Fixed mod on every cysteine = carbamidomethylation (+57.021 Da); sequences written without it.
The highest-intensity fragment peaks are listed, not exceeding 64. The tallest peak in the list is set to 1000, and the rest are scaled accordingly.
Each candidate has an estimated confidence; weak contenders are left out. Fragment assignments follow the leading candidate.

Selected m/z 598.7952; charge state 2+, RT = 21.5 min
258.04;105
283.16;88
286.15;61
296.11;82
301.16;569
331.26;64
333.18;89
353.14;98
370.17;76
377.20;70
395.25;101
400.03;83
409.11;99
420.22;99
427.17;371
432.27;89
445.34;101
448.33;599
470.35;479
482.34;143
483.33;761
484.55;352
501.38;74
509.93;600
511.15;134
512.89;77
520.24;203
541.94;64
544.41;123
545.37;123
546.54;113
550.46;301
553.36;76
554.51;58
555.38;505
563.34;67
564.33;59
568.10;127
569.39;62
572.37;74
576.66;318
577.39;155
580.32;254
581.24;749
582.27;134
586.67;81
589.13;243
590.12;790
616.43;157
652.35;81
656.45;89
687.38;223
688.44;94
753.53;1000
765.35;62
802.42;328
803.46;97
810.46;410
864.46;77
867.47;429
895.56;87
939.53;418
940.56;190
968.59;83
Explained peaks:
ion	m/z
b2	258.04
y3	333.18
b3-H2O	377.20
b3	395.25
y4	432.27
y9++	470.35
y5	545.37
y10++	550.46
b5-H2O	563.34
b5	581.24
b5 iso1	582.27
precursor-H2O++	590.12
y6	616.43
b6	652.35
y7	687.38
y7 iso1	688.44
b7	765.35
y8	802.42
y8 iso1	803.46
b8	864.46
y9	939.53
y9 iso1	940.56
Best candidate: PCHDAALVSAR
How sure: 0.99
Alternatives: -
Chemical formula: C49H81N17O16S
Calculated monoisotopic mass: 1195.5768 Da
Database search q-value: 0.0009
Protein: Cation-transporting P-type ATPase B (ctpB, P9WPT9)
Location: 538-548
Cleavage: one end was not made by the enzyme
Order not fixed by the main ion series: S9-R11

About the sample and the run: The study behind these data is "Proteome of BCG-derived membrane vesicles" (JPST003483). Organism(s): Mycobacterium tuberculosis variant bovis BCG. Sample conditions: strain: BCG; material: membrane vesicles; extract: SDS-PAGE in-gel tryptic digest. Enzyme used for proteolysis: trypsin. Instrument = LTQ Orbitrap Velos Pro. The fragment scans are low resolution (about ±0.5 m/z).